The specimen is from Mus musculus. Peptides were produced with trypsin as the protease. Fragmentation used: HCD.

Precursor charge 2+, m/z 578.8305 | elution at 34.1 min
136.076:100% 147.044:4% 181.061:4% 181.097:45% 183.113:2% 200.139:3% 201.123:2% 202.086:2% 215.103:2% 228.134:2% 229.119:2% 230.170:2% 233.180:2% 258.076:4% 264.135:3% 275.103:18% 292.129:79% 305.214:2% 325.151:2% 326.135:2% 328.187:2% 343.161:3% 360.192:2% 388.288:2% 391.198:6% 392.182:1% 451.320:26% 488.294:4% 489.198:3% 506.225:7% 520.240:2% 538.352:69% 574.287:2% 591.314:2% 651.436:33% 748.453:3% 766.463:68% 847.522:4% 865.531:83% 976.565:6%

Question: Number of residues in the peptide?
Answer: Its length is 7 residues.

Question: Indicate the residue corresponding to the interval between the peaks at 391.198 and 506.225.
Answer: gap=115.027; residue=aspartate (D); residue mass=115.027

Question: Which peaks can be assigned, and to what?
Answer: y1 +K[TMTpro] 451.32 | y2 +S 538.35 | y3 +L 651.44 | y4 +D 766.46 | y5 +V 865.53 | b2 +YQ 292.13 | b3 +V 391.20 | b4 +D 506.23 | y4-18 748.45 | y5-18 847.52 | y6-17 976.57 | y6-18(2+) 488.29 | b2-17 275.10 | b4-17 489.20 | a2 264.14 | internal LS-18 183.11 | internal QV-28 200.14 | internal LS 201.12 | internal VD 215.10 | internal QV 228.13 | internal DL 229.12 | internal VDL 328.19 | internal QVD 343.16 | immonium Y 136.08 | intact tag 305.21

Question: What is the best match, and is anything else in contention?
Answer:
  YQVDLSK[TMTpro], 99%

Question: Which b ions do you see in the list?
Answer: b2, b3 and b4.